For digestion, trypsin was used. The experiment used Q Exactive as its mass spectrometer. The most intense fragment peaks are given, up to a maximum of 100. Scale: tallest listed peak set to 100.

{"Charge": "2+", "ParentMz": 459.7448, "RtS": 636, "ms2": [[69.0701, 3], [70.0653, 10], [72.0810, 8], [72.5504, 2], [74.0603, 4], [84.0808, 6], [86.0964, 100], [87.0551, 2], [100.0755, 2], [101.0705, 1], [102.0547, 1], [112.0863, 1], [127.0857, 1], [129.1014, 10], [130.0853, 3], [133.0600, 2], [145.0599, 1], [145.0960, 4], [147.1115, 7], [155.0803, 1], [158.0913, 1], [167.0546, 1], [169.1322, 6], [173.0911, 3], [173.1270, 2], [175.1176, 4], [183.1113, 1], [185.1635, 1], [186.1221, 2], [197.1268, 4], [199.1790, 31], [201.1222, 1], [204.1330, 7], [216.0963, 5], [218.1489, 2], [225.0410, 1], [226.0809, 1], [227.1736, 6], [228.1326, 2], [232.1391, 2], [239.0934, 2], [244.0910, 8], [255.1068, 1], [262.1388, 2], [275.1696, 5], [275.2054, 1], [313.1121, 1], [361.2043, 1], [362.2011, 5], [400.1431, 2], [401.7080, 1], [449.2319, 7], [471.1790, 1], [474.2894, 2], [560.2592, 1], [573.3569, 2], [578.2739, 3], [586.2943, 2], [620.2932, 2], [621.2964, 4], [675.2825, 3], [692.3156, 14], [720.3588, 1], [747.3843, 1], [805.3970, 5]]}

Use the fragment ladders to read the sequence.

The neutral mass is 917.475 Da for the 2+ precursor at m/z 459.7448.

We read the y series from the C-terminus, starting from water plus a proton (19.018):
y1 147.1115: +128.0937 = K
y2 204.1330: +57.0215 = G
y3 275.1696: +71.0366 = A
y4 362.2011: +87.0315 = S
y5 449.2319: +87.0308 = S
y6 578.2739: +129.0420 = E
y7 692.3156: +114.0417 = N
y8 805.3970: +113.0814 = L/I
Mass difference, last y ion to MH+: 113.09 = L/I

Matched peptide: ILNESSAGK. Calculated mass: 917.482 Da. Note that the steps do not separate L from I.

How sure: 0.99
Matched peaks:
84.0808: K-NH3 immonium
86.0964: L/I immonium
87.0551: N immonium
102.0547: E immonium
129.1014: y1-H2O
130.0853: y1-NH3
147.1115: y1
173.0911: y4-NH3++
186.1221: y2-H2O
199.1790: a2
204.1330: y2
216.0963: int(SAG)
226.0809: int(NE-H2O)
227.1736: b2
228.1326: int(LN)
244.0910: int(NE)
275.1696: y3
362.2011: y4
449.2319: y5
560.2592: y6-H2O
578.2739: y6
675.2825: y7-NH3
692.3156: y7
805.3970: y8